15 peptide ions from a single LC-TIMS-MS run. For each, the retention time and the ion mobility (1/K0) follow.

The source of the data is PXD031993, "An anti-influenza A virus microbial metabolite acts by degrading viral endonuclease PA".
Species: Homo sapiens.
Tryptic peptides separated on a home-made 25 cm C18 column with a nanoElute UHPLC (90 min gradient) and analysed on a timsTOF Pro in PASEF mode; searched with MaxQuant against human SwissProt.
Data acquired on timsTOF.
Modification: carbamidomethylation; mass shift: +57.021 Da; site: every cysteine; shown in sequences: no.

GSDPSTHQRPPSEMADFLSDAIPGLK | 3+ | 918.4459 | 72.1 min | 1.009
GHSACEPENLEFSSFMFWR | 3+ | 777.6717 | 79.9 min | 0.887
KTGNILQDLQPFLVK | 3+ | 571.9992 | 77.4 min | 0.794
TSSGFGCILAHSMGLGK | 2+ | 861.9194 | 61.3 min | 1.189
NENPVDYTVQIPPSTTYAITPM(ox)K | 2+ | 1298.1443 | 64.2 min | 1.325
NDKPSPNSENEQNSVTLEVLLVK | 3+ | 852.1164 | 61.6 min | 0.970
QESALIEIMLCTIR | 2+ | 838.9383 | 88.8 min | 1.058
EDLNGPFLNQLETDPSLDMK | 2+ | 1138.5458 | 75.4 min | 1.245
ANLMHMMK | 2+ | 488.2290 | 24.6 min | 0.851
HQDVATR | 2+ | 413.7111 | 5.5 min | 0.765
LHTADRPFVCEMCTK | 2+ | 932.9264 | 26.2 min | 1.169
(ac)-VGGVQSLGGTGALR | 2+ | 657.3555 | 44.3 min | 0.965
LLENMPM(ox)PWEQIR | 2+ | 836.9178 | 69.0 min | 1.052
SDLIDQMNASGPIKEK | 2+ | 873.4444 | 40.7 min | 1.117
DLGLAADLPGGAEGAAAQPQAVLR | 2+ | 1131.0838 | 70.0 min | 1.267